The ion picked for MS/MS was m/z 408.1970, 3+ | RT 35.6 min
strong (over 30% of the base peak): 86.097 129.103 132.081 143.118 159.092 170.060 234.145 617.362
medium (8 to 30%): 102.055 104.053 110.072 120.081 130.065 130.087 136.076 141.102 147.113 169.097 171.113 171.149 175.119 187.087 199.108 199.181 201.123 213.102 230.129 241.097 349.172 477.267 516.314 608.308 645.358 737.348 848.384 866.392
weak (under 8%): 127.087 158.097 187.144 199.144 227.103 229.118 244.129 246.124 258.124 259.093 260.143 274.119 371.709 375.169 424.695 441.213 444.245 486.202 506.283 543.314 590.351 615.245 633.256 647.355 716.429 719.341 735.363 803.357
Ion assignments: {"102.055": "imm E", "104.053": "imm M", "129.103": "y1-H2O", "130.087": "y1-NH3", "147.113": "y1", "159.092": "imm W", "230.129": "a2", "234.145": "y2", "258.124": "b2", "349.172": "y3", "375.169": "internal MKD", "424.695": "y7-H2O 2+", "477.267": "y4", "608.308": "y5", "719.341": "y6-H2O", "737.348": "y6", "848.384": "y7-H2O", "866.392": "y7"}
Peptide matches:
1. WAVEEMKDSK - firm
Modifications: none
Formula: C53H83N13O18S
Error: -0.7 ppm
Intensity explained: 33%
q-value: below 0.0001
Neutral mass: 1221.569 Da

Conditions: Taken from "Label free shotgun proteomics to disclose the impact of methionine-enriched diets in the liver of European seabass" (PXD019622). Species sampled: Dicentrarchus labrax. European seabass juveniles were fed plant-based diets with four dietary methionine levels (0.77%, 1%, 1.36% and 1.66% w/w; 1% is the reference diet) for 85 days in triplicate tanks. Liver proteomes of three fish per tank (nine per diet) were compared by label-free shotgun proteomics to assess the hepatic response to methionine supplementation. Sample conditions: material: liver; time: 85 days of feeding. For digestion, trypsin was used. The spectra were recorded on Q Exactive.